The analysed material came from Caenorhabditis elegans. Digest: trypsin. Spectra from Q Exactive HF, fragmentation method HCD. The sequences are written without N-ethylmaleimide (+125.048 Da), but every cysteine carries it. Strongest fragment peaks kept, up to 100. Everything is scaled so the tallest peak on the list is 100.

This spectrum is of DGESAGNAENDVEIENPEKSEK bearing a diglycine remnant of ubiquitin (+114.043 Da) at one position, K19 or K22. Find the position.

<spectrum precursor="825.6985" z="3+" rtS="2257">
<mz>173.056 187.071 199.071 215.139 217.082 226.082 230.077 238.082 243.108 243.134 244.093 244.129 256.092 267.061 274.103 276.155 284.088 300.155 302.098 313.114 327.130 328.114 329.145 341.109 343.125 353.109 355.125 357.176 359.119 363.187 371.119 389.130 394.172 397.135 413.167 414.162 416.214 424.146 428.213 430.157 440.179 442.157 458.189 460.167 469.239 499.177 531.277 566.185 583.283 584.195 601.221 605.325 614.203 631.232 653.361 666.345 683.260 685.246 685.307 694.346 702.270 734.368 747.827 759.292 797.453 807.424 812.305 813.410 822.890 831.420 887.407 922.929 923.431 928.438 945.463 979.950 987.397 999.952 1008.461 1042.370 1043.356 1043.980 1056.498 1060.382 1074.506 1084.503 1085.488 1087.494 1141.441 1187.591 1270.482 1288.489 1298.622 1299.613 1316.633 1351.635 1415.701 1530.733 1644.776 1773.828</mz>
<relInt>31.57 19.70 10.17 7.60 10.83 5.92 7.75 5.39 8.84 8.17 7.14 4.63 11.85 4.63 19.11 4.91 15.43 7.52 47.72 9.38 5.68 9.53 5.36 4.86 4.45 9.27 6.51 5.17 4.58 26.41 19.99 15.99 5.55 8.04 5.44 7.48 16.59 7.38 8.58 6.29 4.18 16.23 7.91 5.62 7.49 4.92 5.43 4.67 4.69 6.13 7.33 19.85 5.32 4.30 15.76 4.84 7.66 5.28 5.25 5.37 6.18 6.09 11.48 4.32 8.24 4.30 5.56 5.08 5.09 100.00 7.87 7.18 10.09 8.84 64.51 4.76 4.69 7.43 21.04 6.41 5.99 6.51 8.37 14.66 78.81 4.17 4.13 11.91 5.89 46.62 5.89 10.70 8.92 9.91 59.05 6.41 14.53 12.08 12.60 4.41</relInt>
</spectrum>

It is K19, and not K22, that fits y2 at 276.155 and y3 at 363.187. The site turns out to be K19: DGESAGNAENDVEIENPEK(gg)SEK.

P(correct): 99%
Peak assignments: y2 = 276.155, y3 = 363.187, y4 = 605.325, y5 = 734.368, y6 = 831.420, y6(2+) = 416.214, y7 = 945.463, y8 = 1074.506, y9 = 1187.591, y10 = 1316.633, y11 = 1415.701, y12 = 1530.733, y13 = 1644.776, y13(2+) = 822.890, y14 = 1773.828, y14(2+) = 887.407, y15(2+) = 922.929, y16(2+) = 979.950, y17(2+) = 1008.461, y18(2+) = 1043.980, y19(2+) = 1087.494, b2 = 173.056, b3 = 302.098, b4 = 389.130, b5 = 460.167, b7 = 631.232, b8 = 702.270, b11 = 1060.382, b13 = 1288.489, y6-H2O = 813.410, y7-NH3 = 928.438, y8-H2O = 1056.498, y10-H2O = 1298.622, y10-NH3 = 1299.613, y17-NH3(2+) = 999.952, b3-H2O = 284.088, b4-H2O = 371.119, b5-H2O = 442.157, b6-H2O = 499.177, b7-NH3 = 614.203, b8-NH3 = 685.246, b11-H2O = 1042.370, b11-NH3 = 1043.356, b12-H2O = 1141.441, b13-H2O = 1270.482, a3 = 274.103, internal-GE = 187.071, internal-ES-H2O = 199.071, internal-EI-CO = 215.139, internal-ES = 217.082, internal-EN-H2O = 226.082, internal-ND = 230.077, internal-AGN = 243.108, internal-EI = 243.134, internal-EN = 244.093, internal-NDV = 329.145, internal-END-H2O = 341.109, internal-IEN = 357.176, internal-END = 359.119, internal-AEND = 430.157, internal-ENDV = 458.189, internal-PEK(gg) = 469.239, internal-NPEK(gg) = 583.283, y15(2+) 13C = 923.431